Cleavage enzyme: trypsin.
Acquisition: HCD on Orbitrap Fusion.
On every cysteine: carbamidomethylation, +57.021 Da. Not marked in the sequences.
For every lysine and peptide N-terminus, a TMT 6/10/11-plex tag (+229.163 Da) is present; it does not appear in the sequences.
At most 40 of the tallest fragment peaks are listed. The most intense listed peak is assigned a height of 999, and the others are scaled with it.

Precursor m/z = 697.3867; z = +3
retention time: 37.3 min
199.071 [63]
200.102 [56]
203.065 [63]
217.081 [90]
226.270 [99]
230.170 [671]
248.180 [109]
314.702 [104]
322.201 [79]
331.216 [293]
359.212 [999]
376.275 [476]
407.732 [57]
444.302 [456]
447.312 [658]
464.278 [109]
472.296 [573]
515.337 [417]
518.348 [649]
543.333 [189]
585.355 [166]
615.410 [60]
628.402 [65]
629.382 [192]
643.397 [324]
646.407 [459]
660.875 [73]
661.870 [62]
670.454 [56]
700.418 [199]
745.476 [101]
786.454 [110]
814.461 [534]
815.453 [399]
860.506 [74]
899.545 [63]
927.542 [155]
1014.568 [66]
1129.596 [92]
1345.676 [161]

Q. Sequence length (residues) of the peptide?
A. The peptide has 16 residues.

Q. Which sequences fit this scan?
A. TIAQGNLSN[Deamidated]TDVQAAK (98%)

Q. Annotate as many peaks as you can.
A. 199.071 (int N[Deamidated]T-H2O), 200.102 (int AQ), 203.065 (int SN[Deamidated]), 217.081 (int N[Deamidated]T), 230.170 (intact tag), 331.216 (b1), 376.275 (y1), 444.302 (b2), 447.312 (y2), 515.337 (b3), 518.348 (y3), 629.382 (y4-NH3), 643.397 (b4), 646.407 (y4), 700.418 (b5), 745.476 (y5), 814.461 (b6), 860.506 (y6), 899.545 (a7), 927.542 (b7), 1014.568 (b8), 1129.596 (b9), 1345.676 (b11)

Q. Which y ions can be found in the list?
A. y1, y2, y3, y4, y5 and y6.

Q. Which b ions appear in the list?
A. b1, b2, b3, b4, b5, b6, b7, b8, b9 and b11.

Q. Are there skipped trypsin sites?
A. Missed sites: 0.

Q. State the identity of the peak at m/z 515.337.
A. That peak, m/z 515.337, is b3: the first 3 residues (TIA), charge 1+.